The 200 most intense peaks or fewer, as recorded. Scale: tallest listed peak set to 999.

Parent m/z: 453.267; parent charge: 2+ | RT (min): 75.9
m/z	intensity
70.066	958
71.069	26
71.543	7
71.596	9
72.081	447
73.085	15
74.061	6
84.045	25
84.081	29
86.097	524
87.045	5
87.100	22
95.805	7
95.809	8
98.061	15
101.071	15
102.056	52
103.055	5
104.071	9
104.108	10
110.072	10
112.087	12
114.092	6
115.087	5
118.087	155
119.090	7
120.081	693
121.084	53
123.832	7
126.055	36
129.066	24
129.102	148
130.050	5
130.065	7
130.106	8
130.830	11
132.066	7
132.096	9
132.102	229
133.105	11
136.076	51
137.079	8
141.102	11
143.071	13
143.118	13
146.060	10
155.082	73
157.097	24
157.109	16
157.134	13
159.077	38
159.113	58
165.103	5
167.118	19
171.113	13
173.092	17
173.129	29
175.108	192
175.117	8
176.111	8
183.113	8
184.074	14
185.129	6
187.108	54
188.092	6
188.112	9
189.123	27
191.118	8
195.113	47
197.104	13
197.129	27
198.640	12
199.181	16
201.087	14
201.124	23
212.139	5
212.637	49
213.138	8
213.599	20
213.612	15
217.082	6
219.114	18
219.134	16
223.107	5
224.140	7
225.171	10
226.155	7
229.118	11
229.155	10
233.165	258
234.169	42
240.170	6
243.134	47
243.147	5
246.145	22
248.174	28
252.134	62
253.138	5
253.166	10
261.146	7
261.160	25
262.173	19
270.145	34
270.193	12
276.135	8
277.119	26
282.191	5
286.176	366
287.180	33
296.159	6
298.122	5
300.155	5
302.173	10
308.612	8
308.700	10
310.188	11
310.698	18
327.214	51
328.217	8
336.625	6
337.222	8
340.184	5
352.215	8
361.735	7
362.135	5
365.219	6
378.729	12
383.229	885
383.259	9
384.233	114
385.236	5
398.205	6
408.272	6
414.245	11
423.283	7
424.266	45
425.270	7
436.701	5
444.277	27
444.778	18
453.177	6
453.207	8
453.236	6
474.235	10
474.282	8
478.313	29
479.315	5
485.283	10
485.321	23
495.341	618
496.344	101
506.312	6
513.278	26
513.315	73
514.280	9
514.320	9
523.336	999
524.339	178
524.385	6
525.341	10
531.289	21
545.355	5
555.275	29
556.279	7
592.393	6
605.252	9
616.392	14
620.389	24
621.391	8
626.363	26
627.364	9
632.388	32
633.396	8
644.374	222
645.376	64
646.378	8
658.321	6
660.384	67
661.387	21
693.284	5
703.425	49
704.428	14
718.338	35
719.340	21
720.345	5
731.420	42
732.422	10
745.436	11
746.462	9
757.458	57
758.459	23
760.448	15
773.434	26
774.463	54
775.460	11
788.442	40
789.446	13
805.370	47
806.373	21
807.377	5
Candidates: {"RLSGVFAGV": "98%"}
Modifications: none
Chemical formula: C41H68N12O11
Explained intensity: 25%
Bond coverage: 6 of 8
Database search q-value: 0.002
Source protein: Hormone-sensitive lipase (LIPE, Q05469)
Species: Homo sapiens
Neutral mass: 904.519 Da
Residues whose order the peaks leave open: R1-L2, S3-G4
Peak labels: 72.081 immonium V; 73.085 immonium V 13C; 86.097 immonium L/I; 87.100 immonium L/I 13C; 112.087 immonium R-NH3; 118.087 y1; 119.090 y1 13C; 120.081 immonium F; 121.084 immonium F 13C; 157.097 y2-H2O; 175.108 y2; 176.111 y2 13C; 246.145 y3; 253.166 b2-NH3; 270.193 b2; 276.135 int FAG; 414.245 b4; 485.321 a5; 513.315 b5; 514.320 b5 13C; 632.388 a6; 633.396 a6 13C; 660.384 b6; 661.387 b6 13C; 703.425 a7; 704.428 a7 13C; 731.420 b7; 732.422 b7 13C; 760.448 a8; 788.442 b8; 789.446 b8 13C
Probably co-isolated: RLGPVPPGL [z=2] - 132.102 y1; 189.123 y2; 286.176 y3; 327.214 b3; 383.229 y4; 424.266 b4; 523.336 b5; 620.389 b6; 774.463 b8

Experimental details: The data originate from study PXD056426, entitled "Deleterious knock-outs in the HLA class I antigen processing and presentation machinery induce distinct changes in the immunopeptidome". Source organism: Homo sapiens. Sample conditions: strain: HAP1; material: cultured cells; extract: HLA class I immunopeptides (W6/32 immunoprecipitation). The workflow contained no protease digestion step. Mass spectrometer: Q Exactive HF. Fragmentation method: HCD.